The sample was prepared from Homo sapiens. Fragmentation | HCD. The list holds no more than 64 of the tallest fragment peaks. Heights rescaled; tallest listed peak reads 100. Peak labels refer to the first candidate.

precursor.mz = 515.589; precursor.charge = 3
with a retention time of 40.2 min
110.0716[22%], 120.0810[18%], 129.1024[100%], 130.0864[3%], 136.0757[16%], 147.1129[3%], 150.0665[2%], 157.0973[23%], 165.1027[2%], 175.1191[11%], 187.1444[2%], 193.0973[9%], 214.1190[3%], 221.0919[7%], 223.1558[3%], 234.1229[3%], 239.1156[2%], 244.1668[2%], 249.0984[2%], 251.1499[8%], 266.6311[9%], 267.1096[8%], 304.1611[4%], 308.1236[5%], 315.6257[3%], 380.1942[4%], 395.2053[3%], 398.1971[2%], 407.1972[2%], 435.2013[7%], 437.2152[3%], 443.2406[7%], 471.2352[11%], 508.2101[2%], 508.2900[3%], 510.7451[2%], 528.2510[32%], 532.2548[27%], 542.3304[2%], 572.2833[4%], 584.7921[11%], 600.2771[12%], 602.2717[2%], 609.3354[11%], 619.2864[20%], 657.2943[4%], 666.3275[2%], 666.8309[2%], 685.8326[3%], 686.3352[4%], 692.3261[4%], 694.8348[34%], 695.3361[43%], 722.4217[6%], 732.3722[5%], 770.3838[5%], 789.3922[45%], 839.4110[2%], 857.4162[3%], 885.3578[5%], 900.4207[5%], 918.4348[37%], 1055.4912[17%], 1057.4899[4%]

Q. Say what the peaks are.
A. immonium H at 110.0716 | a2 at 129.1024 | immonium Y at 136.0757 | b2 at 157.0973 | y1 at 175.1191 | int(GY-CO) at 193.0973 | b3 at 214.1190 | int(GY) at 221.0919 | int(LH-CO) at 223.1558 | int(HE-CO) at 239.1156 | int(HE-H2O) at 249.0984 | int(LH) at 251.1499 | y4++ at 266.6311 | int(HE) at 267.1096 | y2 at 304.1611 | int(LHE) at 380.1942 | b8-H2O++ at 398.1971 | b8++ at 407.1972 | y3 at 435.2013 | int(LHEG) at 437.2152 | int(GYLH) at 471.2352 | y9++ at 528.2510 | y4 at 532.2548 | y10++ at 584.7921 | y5 at 619.2864 | y11++ at 666.3275 | y11++ 13C at 666.8309 | y12++ at 694.8348 | y12++ 13C at 695.3361 | y6 at 732.3722 | y7 at 789.3922 | y8-H2O at 900.4207 | y8 at 918.4348 | y9 at 1055.4912

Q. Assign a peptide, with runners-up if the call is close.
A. GVGYLHEGLSPMER (confidence 0.99)

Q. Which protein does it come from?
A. U5 small nuclear ribonucleoprotein 200 kDa helicase (SNRNP200, O75643), residues 1616 to 1629.

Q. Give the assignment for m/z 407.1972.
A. At m/z 407.1972: b8++, corresponding to the first 8 residues (GVGYLHEG), charge 2+.